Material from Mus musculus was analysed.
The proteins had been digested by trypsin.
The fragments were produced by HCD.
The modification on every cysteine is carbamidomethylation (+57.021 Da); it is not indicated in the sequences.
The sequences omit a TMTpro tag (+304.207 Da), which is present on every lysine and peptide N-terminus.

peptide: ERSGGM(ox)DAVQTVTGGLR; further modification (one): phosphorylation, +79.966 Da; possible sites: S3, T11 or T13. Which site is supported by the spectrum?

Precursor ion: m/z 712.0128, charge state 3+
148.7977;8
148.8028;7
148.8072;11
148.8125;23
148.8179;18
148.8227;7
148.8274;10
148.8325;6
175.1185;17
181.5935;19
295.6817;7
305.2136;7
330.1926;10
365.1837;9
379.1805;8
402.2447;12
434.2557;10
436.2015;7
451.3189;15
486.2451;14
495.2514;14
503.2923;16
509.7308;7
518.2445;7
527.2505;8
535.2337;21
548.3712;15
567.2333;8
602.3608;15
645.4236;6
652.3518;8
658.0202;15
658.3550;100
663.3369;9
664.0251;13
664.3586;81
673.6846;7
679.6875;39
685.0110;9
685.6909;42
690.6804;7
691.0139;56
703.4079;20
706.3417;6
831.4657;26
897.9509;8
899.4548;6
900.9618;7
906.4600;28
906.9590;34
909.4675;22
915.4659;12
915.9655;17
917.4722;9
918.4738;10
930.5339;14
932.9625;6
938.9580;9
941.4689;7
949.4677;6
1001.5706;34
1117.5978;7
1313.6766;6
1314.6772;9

ion(s): y7 at 703.4079, y8 at 831.4657 and y10 at 1001.5706 | fits: S3 | does not fit: T11. y7 at 703.4079, y8 at 831.4657 and y10 at 1001.5706 can be matched with the modification on S3, but not with it on T13. The site of modification is S3; the peptide is ERS(ph)GGM(ox)DAVQTVTGGLR.

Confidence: confident, 99%
Fragment matches:
y1: 175.1185
y4: 402.2447
y5: 503.2923
y6: 602.3608
y7: 703.4079
y8: 831.4657
y9: 930.5339
y10: 1001.5706
b1: 434.2557
b2(2+): 295.6817
b3(2+): 379.1805
b5(2+): 436.2015
b7(2+): 567.2333
y14-CH4SO: 1313.6766
b3-H3PO4(2+): 330.1926
b7-H3PO4(2+): 518.2445
precursor-CH4SO(3+): 690.6804
precursor-NH3(3+): 706.3417
cleaved tag: 305.2136
y14-CH4SO+i: 1314.6772